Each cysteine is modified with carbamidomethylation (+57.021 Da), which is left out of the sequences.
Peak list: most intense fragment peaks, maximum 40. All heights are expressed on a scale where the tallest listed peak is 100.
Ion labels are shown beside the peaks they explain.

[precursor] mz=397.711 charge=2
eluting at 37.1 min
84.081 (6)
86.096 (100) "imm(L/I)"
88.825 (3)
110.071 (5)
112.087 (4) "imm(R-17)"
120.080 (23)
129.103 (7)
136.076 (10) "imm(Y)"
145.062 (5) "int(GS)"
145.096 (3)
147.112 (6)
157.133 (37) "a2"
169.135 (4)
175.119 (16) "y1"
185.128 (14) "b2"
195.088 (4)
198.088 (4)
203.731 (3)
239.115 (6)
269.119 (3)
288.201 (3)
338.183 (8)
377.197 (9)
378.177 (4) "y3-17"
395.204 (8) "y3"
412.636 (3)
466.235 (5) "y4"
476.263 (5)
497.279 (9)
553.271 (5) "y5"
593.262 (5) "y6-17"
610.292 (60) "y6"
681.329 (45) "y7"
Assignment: LAGSAYGR (prob. 99%)
Formula: C34H55N11O11
Share of listed intensity explained: 74%
Protein: Translation initiation factor IF-2 (infB, Q1LLR6)
Taxon: Cupriavidus metallidurans
Observed mass: 793.407 Da
Peptide ends: one end was not made by the enzyme
Order not shown by the fragments: Y6-G7

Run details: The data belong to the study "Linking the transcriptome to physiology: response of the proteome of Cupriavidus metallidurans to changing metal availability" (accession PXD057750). The sample material stems from Cupriavidus metallidurans CH34. Cupriavidus metallidurans CH34 and its plasmid-free derivative AE104 were challenged with a toxic metal mix or starved of metals with EDTA and compared with untreated controls. Label-free bottom-up proteomics measured the proteome changes after 3 hours (1.5 cell duplications), in soluble and membrane fractions. The sample: medium: Tris-buffered mineral salt medium with sodium gluconate. The proteins had been digested by trypsin. Note that the data were acquired on Orbitrap Exploris 480 with HCD fragmentation.